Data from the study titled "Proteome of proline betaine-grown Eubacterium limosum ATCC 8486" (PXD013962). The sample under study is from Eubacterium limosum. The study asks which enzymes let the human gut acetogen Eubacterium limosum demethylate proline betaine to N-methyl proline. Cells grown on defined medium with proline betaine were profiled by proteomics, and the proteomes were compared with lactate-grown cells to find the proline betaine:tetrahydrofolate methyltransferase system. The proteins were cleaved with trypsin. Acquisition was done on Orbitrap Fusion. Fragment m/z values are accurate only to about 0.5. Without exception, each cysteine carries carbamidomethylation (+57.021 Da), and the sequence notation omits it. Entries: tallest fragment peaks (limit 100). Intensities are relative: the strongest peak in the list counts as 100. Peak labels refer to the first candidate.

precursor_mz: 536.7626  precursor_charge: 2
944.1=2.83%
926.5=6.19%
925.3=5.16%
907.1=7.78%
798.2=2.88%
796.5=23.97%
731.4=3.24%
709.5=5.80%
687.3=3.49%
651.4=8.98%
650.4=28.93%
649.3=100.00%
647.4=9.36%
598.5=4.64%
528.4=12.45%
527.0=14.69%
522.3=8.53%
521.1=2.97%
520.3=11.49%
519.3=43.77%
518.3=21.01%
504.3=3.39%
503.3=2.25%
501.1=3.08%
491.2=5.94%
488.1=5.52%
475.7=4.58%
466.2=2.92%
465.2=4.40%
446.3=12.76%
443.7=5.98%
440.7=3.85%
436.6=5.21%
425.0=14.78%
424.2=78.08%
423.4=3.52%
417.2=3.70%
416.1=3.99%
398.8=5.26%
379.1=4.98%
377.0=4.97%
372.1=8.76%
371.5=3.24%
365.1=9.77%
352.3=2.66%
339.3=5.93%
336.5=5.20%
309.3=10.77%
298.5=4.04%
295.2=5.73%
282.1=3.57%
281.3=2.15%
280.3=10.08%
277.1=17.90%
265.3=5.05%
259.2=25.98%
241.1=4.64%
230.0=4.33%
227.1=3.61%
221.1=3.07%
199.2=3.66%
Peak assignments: {"y3 +FEE": 424.2, "y6 +TAL": 709.5, "b4": 465.2, "b6 +AL": 649.3, "b8 +FE": 925.3, "b2-H2O": 259.2, "b5-H2O": 518.3, "y2 or b2": 277.1, "b7 or y7": 796.5, "y3 13C": 425.0, "b6 13C": 650.4}
Candidate: YLSTALFEE
P(correct): 99%
Elemental formula: C50H73N9O17
Calculated mass: 1071.5124 Da
Mass error: -1.7 ppm
Bonds covered: 4 of 8
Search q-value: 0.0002
Observed mass: 1071.511 Da